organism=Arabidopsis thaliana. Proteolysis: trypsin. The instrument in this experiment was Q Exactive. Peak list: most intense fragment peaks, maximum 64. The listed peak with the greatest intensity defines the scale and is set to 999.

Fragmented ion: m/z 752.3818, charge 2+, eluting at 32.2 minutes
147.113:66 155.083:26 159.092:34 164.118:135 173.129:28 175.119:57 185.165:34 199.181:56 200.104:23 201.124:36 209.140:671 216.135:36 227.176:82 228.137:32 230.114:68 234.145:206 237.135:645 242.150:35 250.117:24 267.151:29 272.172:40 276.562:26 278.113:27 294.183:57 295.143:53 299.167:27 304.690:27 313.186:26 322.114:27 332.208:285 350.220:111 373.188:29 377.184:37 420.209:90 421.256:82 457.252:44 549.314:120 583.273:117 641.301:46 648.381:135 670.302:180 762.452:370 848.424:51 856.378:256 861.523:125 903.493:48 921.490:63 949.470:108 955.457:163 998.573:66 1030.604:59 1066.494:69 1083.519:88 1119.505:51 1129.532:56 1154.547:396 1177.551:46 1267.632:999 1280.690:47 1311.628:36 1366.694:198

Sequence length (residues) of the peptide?
Residue count: 13.

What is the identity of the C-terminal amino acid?
It is lysine (K).

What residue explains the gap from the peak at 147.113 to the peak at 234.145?
Measured gap 87.032 versus residue mass 87.032: a match to serine (S).

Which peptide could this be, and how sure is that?
HVLAQVWSYADSK (confidence 0.99)

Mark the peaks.
1267.632 -> y11, 209.140 -> a2, 237.135 -> b2, 1154.547 -> y10, 332.208 -> b3-18, 856.378 -> y7, 234.145 -> y2, 1366.694 -> y12, 670.302 -> y6, 955.457 -> y8, 648.381 -> b6, 549.314 -> b5, 583.273 -> y5, 350.220 -> b3, 420.209 -> y4, 1083.519 -> y9, 421.256 -> b4, 1066.494 -> y9-17, 147.113 -> y1, 921.490 -> b8, 903.493 -> b8-18, 216.135 -> y2-18, 159.092 -> Imm-W, 373.188 -> int(VWS), 313.186 -> int(LAQ), 200.104 -> int(AQ)

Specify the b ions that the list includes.
b2, b3, b4, b5, b6 and b8.

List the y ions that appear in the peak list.
y1, y2, y4, y5, y6, y7, y8, y9, y10, y11 and y12.